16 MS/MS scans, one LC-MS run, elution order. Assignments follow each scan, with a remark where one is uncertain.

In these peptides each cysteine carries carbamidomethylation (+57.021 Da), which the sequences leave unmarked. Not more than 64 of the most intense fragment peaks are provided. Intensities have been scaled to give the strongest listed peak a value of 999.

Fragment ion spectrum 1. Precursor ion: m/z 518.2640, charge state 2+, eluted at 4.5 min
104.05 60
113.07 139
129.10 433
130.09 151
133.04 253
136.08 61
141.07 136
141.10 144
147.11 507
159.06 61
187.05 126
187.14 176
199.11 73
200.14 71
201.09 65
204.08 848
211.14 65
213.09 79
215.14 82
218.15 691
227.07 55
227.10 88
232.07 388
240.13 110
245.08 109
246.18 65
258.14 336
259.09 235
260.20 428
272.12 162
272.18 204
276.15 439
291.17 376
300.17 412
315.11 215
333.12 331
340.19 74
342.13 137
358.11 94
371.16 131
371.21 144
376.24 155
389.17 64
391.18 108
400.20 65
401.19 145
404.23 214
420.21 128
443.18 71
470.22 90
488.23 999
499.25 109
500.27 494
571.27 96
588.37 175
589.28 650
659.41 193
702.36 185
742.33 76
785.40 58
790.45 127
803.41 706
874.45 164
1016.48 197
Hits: none found
Measured neutral mass: 1034.513 Da

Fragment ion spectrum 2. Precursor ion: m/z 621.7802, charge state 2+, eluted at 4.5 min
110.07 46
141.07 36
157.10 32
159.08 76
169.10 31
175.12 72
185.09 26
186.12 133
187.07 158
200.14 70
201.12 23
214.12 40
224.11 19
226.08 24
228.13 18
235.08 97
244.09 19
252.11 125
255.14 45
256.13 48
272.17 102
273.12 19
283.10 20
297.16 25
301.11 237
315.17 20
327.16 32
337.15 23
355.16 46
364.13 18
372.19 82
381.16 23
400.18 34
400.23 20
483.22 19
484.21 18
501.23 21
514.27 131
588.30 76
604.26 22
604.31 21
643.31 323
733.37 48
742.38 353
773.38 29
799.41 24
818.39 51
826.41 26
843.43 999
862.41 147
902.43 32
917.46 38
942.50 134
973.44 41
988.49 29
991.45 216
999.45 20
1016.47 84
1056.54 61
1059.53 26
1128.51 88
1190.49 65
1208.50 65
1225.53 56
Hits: {"NHEEEQIMGR": "about even, 55%", "NHEEEMNALR": "less likely, 35%"}
The evidence is split between these peptides.
Measured neutral mass: 1241.546 Da
Peak annotations (first sequence): 110.07 imm. H; 175.12 y1; 224.11 a2; 235.08 b2-NH3; 252.11 b2; 364.13 b3-NH3; 381.16 b3; 733.37 y6; 862.41 y7; 973.44 y8-H2O; 991.45 y8; 1128.51 y9

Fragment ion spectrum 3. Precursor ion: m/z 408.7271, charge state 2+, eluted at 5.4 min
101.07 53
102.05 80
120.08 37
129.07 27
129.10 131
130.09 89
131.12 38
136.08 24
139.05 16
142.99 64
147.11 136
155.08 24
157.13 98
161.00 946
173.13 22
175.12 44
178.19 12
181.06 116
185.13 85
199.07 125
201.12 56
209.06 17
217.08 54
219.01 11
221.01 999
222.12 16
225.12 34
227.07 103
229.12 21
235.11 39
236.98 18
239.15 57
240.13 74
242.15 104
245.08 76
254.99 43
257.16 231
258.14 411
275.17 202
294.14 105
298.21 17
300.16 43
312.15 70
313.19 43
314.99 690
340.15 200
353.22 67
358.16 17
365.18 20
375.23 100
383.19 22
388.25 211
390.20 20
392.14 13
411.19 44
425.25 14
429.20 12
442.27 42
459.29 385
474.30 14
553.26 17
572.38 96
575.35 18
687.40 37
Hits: {"EDLAIQK": "about even, 50%", "EDIALQK": "about even, 50%"}
These differ only by I and L, which have the same mass.
Measured neutral mass: 815.440 Da
Peak annotations (first sequence): 101.07 imm. Q; 102.05 a1; 129.10 y1-H2O; 130.09 y1-NH3; 147.11 y1; 217.08 a2; 227.07 b2-H2O; 245.08 b2; 257.16 y2-H2O; 258.14 y2-NH3; 275.17 y2; 298.21 internal LAI; 300.16 internal DLA; 313.19 internal AIQ; 340.15 b3-H2O; 358.16 b3; 388.25 y3; 411.19 b4-H2O; 429.20 b4; 442.27 y4-NH3; 459.29 y4; 572.38 y5; 687.40 y6

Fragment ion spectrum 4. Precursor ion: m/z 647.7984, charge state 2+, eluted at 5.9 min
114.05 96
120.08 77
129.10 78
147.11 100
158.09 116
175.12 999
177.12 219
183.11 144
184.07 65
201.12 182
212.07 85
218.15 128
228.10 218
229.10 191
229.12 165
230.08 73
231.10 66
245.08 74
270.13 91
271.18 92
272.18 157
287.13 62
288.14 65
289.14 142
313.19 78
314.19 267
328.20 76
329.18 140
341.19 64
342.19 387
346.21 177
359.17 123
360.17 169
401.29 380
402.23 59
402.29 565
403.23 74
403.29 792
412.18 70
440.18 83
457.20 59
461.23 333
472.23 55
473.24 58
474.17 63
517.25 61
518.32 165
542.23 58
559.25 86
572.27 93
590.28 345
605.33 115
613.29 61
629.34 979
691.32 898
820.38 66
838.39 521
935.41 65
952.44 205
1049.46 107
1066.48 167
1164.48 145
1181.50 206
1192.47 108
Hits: unidentified
Measured neutral mass: 1293.582 Da

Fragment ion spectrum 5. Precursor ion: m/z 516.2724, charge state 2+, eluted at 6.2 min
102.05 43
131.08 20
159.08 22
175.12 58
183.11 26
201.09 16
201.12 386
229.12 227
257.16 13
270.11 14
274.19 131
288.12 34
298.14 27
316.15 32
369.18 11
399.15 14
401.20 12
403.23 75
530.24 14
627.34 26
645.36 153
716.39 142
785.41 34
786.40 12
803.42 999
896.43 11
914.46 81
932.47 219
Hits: {"VESAEIEVR": "almost certain, 99%"}
PTMs: none; Backbone bonds with an ion: 7 of 8; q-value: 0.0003; Measured neutral mass: 1030.530 Da
Peak annotations: 102.05 imm. E; 131.08 internal SA-CO; 159.08 internal SA; 175.12 y1; 201.09 internal AE; 201.12 a2; 229.12 b2; 257.16 y2-NH3; 270.11 internal ESA-H2O; 274.19 y2; 288.12 internal ESA; 298.14 b3-H2O; 316.15 b3; 369.18 b4-H2O; 401.20 internal SAEI; 403.23 y3; 627.34 y5-H2O; 645.36 y5; 716.39 y6; 785.41 y7-H2O; 786.40 y7-NH3; 803.42 y7; 914.46 y8-H2O; 932.47 y8

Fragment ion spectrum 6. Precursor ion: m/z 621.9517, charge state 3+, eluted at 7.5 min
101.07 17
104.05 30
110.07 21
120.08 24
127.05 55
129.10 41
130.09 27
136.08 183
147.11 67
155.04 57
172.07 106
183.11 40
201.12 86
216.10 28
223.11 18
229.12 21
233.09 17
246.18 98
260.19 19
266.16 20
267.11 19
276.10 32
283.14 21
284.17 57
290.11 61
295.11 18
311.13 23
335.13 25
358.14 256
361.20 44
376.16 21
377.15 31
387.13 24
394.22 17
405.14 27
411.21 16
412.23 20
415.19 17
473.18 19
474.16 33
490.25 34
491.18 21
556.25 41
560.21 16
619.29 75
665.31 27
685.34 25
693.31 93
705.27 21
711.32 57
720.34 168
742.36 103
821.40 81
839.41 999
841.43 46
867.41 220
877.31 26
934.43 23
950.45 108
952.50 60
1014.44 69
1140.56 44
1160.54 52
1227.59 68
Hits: {"GNYSSQSGMIPGSWQHK": "almost certain, 99%"}
PTMs: none; Backbone bonds with an ion: 11 of 16; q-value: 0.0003; Measured neutral mass: 1862.833 Da
Peak annotations: 101.07 imm. Q; 104.05 imm. M; 110.07 imm. H; 129.10 y1-H2O; 130.09 y1-NH3; 136.08 imm. Y; 147.11 y1; 155.04 b2-NH3; 172.07 b2; 216.10 internal SQ; 266.16 y2-H2O; 276.10 internal SGM; 284.17 y2; 335.13 b3; 394.22 y3-H2O; 405.14 b4-NH3; 411.21 y7-H2O^2; 412.23 y3; 491.18 b5-H2O; 556.25 internal PGSWQ; 685.34 y5; 693.31 internal PGSWQH; 742.36 y6; 821.40 y7-H2O; 839.41 y7; 952.50 y8; 1140.56 y10; 1227.59 y11

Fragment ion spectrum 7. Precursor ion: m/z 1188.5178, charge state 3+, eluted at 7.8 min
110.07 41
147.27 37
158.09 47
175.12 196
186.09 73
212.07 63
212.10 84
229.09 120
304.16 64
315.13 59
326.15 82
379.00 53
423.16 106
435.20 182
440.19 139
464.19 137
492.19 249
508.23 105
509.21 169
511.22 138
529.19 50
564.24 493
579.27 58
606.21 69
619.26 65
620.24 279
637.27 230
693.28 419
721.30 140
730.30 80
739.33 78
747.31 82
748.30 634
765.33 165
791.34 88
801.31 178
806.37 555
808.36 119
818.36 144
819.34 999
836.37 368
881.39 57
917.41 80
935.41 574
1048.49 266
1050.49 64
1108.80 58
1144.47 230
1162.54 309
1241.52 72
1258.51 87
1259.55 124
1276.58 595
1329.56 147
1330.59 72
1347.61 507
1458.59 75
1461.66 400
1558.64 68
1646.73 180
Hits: {"QEGGHQQAPNNNAEVNNDGQNANNLELEEMER": "almost certain, 99%"}
PTMs: none; Backbone bonds with an ion: 19 of 31; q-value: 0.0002; Measured neutral mass: 3562.532 Da
Peak annotations: 110.07 imm. H; 158.09 y1-NH3; 175.12 y1; 186.09 internal NA; 212.10 internal PN; 229.09 internal NN; 304.16 y2; 315.13 b3; 435.20 y3; 440.19 internal PNNN; 492.19 b5-NH3; 509.21 b5; 511.22 internal PNNNA; 564.24 y4; 619.26 b6-H2O; 620.24 b6-NH3; 637.27 b6; 693.28 y5; 747.31 b7-H2O; 748.30 b7-NH3; 765.33 b7; 806.37 y6; 808.36 a8; 818.36 b8-H2O; 819.34 b8-NH3; 836.37 b8; 881.39 y15^2; 917.41 y7-H2O; 935.41 y7; 1048.49 y8; 1144.47 b22^2; 1162.54 y9; 1258.51 b24^2; 1259.55 y10-NH3; 1276.58 y10; 1329.56 b13-NH3; 1330.59 y11-NH3; 1347.61 y11; 1458.59 b14-NH3; 1461.66 y12; 1646.73 y14

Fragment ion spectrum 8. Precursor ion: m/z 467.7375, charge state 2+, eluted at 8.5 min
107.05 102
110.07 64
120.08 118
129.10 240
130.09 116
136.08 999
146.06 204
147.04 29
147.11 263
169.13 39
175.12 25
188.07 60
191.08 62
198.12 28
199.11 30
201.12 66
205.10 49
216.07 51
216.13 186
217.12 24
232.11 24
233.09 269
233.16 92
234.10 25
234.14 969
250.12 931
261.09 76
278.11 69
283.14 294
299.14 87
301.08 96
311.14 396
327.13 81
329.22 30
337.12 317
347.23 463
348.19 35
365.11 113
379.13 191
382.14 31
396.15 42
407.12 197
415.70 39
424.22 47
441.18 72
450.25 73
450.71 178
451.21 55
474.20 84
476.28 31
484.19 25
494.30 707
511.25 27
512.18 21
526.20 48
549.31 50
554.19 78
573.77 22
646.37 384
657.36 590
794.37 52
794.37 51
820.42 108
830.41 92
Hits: no peptide assigned
Measured neutral mass: 933.460 Da

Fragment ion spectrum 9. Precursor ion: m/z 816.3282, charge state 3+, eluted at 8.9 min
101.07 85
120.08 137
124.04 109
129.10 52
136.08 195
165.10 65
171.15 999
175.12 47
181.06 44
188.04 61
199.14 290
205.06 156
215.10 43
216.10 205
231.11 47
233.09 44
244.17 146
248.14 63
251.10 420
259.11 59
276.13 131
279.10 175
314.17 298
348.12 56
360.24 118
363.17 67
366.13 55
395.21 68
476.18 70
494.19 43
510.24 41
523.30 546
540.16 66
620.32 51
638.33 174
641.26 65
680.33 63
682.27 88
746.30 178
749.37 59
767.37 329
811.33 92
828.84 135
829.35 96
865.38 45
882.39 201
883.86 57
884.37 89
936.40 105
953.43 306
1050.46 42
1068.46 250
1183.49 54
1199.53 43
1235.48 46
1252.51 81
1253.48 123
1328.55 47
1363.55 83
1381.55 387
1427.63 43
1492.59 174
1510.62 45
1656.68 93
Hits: not identified
Measured neutral mass: 2445.963 Da

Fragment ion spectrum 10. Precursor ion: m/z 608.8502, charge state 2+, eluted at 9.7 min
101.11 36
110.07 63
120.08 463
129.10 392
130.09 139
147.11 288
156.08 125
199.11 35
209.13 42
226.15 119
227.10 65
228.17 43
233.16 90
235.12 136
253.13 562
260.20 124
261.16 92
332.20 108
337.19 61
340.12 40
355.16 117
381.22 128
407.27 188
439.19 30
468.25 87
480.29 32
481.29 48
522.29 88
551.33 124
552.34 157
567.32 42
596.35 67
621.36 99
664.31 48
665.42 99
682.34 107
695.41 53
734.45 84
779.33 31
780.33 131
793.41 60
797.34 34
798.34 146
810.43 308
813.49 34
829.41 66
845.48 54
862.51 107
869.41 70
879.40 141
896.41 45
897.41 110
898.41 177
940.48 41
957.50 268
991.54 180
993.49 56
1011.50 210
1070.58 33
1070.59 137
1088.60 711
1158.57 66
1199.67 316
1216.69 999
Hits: {"KPEQIVDFLK": "almost certain, 99%"}
PTMs: none; Backbone bonds with an ion: 9 of 9; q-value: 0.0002; Measured neutral mass: 1215.686 Da
Peak annotations: 101.11 a1; 120.08 imm. F; 129.10 y1-H2O; 130.09 y1-NH3; 147.11 y1; 199.11 internal PE-CO; 209.13 b2-NH3; 226.15 b2; 227.10 internal PE; 233.16 internal FL-CO; 260.20 y2; 261.16 internal FL; 337.19 b3-H2O; 355.16 internal PEQ; 407.27 y3; 468.25 internal PEQI; 522.29 y4; 621.36 y5; 682.34 internal PEQIVD; 695.41 b6; 734.45 y6; 793.41 b7-NH3; 810.43 b7; 845.48 y7-NH3; 862.51 y7; 940.48 b8-NH3; 957.50 b8; 991.54 y8; 1070.59 b9; 1088.60 y9; 1216.69 p

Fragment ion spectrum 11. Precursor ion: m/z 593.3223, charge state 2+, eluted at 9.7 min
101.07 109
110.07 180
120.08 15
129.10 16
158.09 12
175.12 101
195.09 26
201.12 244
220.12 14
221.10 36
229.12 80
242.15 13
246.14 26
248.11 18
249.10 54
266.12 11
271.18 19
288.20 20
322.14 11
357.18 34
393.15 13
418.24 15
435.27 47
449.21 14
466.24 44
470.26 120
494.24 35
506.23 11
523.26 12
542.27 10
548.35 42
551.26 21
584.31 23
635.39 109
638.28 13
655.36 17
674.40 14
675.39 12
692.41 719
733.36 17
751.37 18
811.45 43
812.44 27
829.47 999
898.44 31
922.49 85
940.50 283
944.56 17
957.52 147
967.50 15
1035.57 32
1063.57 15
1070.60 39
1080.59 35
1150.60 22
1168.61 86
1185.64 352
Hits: {"NLEEKHFLR": "about even, 60%"}
Measured neutral mass: 1184.630 Da
Peak annotations: 110.07 imm. H; 120.08 imm. F; 158.09 y1-NH3; 175.12 y1; 271.18 y2-NH3; 288.20 y2; 357.18 b3; 418.24 y3-NH3; 435.27 y3; 542.27 internal EKHF; 584.31 p-H2O^2; 733.36 b6-H2O; 751.37 b6; 811.45 y6-H2O; 812.44 y6-NH3; 829.47 y6; 898.44 b7; 940.50 y7-H2O; 1185.64 p

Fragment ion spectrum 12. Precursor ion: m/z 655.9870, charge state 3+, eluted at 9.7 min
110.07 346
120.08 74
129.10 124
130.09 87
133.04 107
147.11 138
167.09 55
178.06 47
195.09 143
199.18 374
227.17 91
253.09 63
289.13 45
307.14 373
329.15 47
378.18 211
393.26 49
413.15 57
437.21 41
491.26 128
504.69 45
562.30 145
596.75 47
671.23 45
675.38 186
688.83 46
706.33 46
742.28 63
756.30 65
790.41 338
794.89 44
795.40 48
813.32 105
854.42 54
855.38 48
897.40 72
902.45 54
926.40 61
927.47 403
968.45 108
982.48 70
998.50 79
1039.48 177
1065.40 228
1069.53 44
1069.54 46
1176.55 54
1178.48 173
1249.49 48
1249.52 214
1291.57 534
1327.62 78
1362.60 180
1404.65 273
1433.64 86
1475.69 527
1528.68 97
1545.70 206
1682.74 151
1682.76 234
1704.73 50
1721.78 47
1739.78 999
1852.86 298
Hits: not identified
Measured neutral mass: 1964.939 Da

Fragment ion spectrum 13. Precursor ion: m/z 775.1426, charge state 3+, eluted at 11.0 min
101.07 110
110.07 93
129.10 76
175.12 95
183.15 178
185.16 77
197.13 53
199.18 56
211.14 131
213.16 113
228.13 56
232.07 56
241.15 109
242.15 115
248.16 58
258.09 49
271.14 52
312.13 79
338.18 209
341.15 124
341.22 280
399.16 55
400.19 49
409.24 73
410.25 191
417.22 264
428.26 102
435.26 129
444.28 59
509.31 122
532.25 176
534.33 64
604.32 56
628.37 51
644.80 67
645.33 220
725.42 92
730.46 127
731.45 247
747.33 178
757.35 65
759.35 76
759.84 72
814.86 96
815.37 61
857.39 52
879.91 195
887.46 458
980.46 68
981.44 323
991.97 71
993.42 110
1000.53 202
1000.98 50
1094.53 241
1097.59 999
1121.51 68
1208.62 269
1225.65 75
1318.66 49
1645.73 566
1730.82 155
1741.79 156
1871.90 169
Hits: unassigned
Measured neutral mass: 2322.406 Da

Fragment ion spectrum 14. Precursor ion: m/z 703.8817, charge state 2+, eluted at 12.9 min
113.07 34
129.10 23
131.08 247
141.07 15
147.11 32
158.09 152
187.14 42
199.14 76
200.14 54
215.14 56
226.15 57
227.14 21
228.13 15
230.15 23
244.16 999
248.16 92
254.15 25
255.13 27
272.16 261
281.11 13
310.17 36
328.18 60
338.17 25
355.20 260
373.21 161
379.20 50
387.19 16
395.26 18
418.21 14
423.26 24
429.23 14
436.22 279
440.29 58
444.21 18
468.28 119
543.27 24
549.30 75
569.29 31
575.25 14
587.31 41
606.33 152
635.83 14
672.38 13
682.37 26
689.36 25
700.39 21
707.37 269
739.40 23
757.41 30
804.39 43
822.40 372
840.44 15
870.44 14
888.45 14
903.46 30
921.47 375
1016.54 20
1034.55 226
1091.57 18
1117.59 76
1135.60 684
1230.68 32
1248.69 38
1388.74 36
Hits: none found
Measured neutral mass: 1405.749 Da

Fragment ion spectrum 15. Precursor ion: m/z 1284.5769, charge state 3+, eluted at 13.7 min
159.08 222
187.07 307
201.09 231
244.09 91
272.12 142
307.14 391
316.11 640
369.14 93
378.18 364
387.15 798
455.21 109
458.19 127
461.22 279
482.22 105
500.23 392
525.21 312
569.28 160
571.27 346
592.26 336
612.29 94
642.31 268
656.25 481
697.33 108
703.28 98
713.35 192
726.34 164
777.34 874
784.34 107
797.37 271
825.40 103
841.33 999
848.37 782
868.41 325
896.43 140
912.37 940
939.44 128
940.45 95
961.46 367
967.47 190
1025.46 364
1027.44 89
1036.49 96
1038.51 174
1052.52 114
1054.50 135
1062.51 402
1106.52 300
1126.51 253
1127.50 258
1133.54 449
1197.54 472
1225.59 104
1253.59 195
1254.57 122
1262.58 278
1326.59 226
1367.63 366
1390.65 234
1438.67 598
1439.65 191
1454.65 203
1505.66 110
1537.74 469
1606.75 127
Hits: {"DAEALAAAQQHFNAVSAGLSSNEDGAEATLAGQMM[Oxidation]ACK": "highly likely, 90%", "DAEALAAAQQHFNAVSAGLSSNEDGAEATLAGQM[Oxidation]MACK": "less likely, 5%"}
The doubt is over which residue is modified.
PTMs: oxidation on M35; Backbone bonds with an ion: 23 of 37; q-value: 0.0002; Measured neutral mass: 3850.709 Da
Peak annotations (first sequence): 159.08 a2; 187.07 b2; 201.09 internal AE; 244.09 internal NE; 272.12 internal AEA; 307.14 y2; 316.11 b3; 369.14 b4-H2O; 378.18 y3; 387.15 b4; 461.22 y4-CH4SO; 482.22 b5-H2O; 500.23 b5; 525.21 y4; 571.27 b6; 592.26 y5-CH4SO; 642.31 b7; 656.25 y5; 713.35 b8; 777.34 y7-CH4SO; 841.33 y7; 848.37 y8-CH4SO; 868.41 b18-NH3^2; 912.37 y8; 961.46 y9-CH4SO; 1025.46 y9; 1062.51 y10-CH4SO; 1106.52 b11; 1126.51 y10; 1133.54 y11-CH4SO; 1197.54 y11; 1225.59 a12; 1253.59 b12; 1254.57 b26-H2O^2; 1262.58 y12-CH4SO; 1326.59 y12; 1367.63 b13; 1390.65 y14-CH4SO; 1438.67 b14; 1454.65 y14; 1537.74 b15; 1606.75 b16-H2O

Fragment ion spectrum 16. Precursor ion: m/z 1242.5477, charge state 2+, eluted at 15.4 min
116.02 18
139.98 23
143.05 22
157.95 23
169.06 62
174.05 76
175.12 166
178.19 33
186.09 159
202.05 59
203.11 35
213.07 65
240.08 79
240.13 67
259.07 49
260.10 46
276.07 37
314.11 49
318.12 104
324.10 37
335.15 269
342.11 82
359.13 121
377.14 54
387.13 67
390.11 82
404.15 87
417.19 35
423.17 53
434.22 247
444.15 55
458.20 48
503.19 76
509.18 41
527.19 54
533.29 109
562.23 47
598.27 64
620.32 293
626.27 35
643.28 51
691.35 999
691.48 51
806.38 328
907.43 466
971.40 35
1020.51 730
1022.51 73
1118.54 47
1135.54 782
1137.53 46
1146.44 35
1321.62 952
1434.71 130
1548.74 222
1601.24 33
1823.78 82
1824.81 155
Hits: unassigned
Measured neutral mass: 2483.081 Da

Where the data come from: The data also served to build spectral libraries for DIA and PRM assays of SARS-CoV-2 proteins. Cell line proteomes, likely fractionated for deep coverage and in part stable isotope labelled; LC-MS/MS on Orbitrap Fusion Lumos; reprocessed with MaxQuant. Digested with trypsin. The experiment used Orbitrap Fusion Lumos as its mass spectrometer.